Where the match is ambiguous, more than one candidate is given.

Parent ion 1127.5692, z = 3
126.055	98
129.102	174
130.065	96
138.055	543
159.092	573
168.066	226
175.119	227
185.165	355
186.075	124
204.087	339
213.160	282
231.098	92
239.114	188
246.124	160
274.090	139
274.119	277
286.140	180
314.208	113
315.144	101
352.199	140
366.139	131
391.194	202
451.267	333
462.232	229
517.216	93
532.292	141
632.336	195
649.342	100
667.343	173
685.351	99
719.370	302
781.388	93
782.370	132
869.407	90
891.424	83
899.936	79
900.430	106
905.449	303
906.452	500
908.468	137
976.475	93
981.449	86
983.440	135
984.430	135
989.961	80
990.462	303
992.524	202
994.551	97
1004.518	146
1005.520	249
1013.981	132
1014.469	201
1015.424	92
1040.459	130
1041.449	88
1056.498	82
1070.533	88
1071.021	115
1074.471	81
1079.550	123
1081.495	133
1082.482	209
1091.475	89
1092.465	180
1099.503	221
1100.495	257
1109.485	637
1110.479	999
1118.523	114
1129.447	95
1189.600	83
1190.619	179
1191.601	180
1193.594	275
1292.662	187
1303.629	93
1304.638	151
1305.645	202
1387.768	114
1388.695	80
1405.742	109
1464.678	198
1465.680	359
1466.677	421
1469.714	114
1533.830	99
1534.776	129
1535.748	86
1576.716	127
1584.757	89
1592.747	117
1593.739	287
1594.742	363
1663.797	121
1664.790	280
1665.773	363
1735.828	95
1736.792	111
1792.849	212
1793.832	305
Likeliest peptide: VLTESGSEM(+15.99)VEAELKDIQIVNSPYSIHFTK (prob. 90%)
PTMs: oxidation on M9
Chemical formula: C149H238N36O51S
Monoisotopic mass: 3379.6857 Da
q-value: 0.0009
Organism: Dicentrarchus labrax
Measured neutral mass: 3379.686 Da
Fragment assignments:
a2 185.165
b2 213.160
y10 1193.594
y8 992.524
y11 1292.662
y1-H2O 129.102
y4 532.292
y9 1079.550
y26++ 1469.714
b3 314.208
y12 1405.742
y13 1533.830
y28++ 1584.757
y12-NH3 1388.695

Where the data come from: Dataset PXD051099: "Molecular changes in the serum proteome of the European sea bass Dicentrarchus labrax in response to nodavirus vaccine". The sample was taken from Dicentrarchus labrax. Sample conditions: material: blood serum. Protein cleavage by trypsin. Acquired on Orbitrap Exploris 480.